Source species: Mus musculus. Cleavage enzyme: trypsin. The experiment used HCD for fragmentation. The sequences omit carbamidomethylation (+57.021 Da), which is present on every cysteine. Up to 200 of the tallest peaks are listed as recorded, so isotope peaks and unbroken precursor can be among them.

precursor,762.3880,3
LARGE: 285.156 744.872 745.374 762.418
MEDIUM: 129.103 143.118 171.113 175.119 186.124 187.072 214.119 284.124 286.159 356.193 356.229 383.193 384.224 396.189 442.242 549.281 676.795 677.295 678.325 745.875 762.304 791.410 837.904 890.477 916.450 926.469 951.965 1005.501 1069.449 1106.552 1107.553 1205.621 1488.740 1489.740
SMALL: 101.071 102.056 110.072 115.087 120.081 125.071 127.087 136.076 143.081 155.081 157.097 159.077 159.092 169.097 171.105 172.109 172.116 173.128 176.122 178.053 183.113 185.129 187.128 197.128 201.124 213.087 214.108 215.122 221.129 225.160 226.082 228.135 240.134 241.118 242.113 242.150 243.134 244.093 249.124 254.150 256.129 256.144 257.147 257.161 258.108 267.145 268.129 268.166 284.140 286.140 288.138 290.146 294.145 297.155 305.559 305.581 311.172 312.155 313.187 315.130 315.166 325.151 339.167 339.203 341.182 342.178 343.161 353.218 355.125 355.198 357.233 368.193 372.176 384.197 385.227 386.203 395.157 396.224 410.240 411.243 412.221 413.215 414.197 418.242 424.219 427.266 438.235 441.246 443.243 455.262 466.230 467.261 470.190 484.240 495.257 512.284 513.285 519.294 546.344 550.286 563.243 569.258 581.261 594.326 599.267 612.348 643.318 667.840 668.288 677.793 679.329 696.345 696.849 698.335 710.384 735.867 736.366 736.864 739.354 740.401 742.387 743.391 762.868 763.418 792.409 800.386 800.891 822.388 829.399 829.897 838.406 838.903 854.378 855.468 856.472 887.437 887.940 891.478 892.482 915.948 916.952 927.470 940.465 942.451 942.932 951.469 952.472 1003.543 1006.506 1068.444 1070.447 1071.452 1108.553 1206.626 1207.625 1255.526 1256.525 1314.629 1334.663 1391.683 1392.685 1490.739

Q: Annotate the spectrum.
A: 175.12 y1 +R; 290.15 y2 +D; 418.24 y3 +K; 549.28 y4 +M; 678.33 y5 +E; 791.41 y6 +I; 890.48 y7 +V; 1005.50 y8 +D; 1106.55 y9 +T; 1205.62 y10 +V; 1334.66 y11 +E; 667.84 y11++; 1391.68 y12 +G; 696.35 y12++; 1488.74 y13 +P; 744.87 y13++; 837.90 y15++ +GE; 887.44 y16++ +V; 915.95 y17++ +G; 951.47 y18++ +A; 171.11 b2 +AV; 285.16 b3 +N; 384.22 b4 +V; 455.26 b5 +A; 512.28 b6 +G; 735.87 y13-H2O++; 800.39 y14-H2O++; 829.40 y15-NH3++; 267.15 b3-H2O; 268.13 b3-NH3; 438.24 b5-NH3; 495.26 b6-NH3; 594.33 b7-NH3; 143.12 a2; 257.16 a3; 356.23 a4; 427.27 a5; 127.09 internal-PG-CO; 129.10 internal-GV-CO; 155.08 internal-PG; 157.10 internal-GV; 159.08 internal-GE-CO; 173.13 internal-VT-CO; 183.11 internal-VT-H2O; 186.12 internal-VN-CO; 187.07 internal-GE; 201.12 internal-VT; 214.12 internal-VN; 228.14 internal-VAG; 243.13 internal-IE; 284.12 internal-GEP; 286.14 internal-VGE; 313.19 internal-VNV; 342.18 internal-NVAG; 343.16 internal-GVGE; 383.19 internal-VGEP; 484.24 internal-PGEVT; 599.27 internal-PGEVTD; 102.06 immonium E; 172.12 b2 isotope; 176.12 y1 isotope; 187.13 internal-VN-CO isotope; 215.12 internal-VN isotope; 286.16 b3 isotope; 357.23 a4 isotope; 384.20 internal-VGEP isotope; 385.23 b4 isotope; 513.29 b6 isotope; 550.29 y4 isotope; 679.33 y5 isotope; 696.85 y12++ isotope; 736.37 y13-H2O++ isotope; 736.86 y13-H2O++ 2nd isotope; 745.37 y13++ isotope; 745.88 y13++ 2nd isotope; 792.41 y6 isotope; 800.89 y14-H2O++ isotope; 829.90 y15-NH3++ isotope; 838.41 y15++ isotope; 838.90 y15++ 2nd isotope; 887.94 y16++ isotope; 891.48 y7 isotope; 892.48 y7 2nd isotope; 916.45 y17++ isotope; 916.95 y17++ 2nd isotope; 951.97 y18++ isotope; 952.47 y18++ 2nd isotope; 1006.51 y8 isotope; 1107.55 y9 isotope; 1108.55 y9 2nd isotope; 1206.63 y10 isotope; 1207.63 y10 2nd isotope; 1392.69 y12 isotope; 1489.74 y13 isotope; 1490.74 y13 2nd isotope

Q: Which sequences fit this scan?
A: AVNVAGVGEPGEVTDVIEMKDR
Match confidence: very strong, 99%

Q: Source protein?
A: Titin (Ttn, A2ASS6), residues 18286 to 18307.

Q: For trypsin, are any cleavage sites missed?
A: Missed cleavage count: 1; located after K20.

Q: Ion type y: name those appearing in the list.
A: y1, y2, y3, y4, y5, y6, y7, y8, y9, y10, y11, y12, y13, y15, y16, y17 and y18.

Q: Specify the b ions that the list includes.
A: b2, b3, b4, b5 and b6.